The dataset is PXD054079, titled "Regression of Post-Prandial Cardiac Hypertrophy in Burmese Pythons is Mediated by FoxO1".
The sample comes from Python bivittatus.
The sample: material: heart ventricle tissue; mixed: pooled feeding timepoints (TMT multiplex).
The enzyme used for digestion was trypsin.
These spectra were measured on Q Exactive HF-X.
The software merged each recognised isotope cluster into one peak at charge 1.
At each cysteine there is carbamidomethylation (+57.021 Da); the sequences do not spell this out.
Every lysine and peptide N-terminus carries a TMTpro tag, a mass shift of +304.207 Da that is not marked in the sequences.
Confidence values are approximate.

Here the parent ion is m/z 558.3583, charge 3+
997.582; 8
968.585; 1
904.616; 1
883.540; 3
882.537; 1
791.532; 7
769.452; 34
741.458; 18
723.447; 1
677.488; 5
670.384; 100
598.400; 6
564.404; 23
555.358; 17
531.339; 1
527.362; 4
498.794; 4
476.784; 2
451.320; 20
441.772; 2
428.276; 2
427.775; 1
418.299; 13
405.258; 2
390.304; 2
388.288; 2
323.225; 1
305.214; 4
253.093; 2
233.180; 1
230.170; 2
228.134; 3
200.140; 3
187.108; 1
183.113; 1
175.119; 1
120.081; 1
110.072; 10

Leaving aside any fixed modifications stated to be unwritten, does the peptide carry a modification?
Nope.

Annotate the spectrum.
451.320  y1+
564.404  y2+
677.488  y3+
791.532  y4+
904.616  y5+
418.299  b1+
555.358  b2+
670.384  b3+
769.452  b4+
882.537  b5+
441.772  b5++
498.794  b6++
390.304  a1+
527.362  a2+
741.458  a4+
200.140  int IN-CO
228.134  int IN
253.093  int HD
110.072  immonium H
305.214  tag ion

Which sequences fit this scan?
* LHDVINILK	99%

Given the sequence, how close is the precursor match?
The error is -0.1 ppm relative to the theoretical m/z of 558.3584.

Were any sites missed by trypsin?
No missed sites.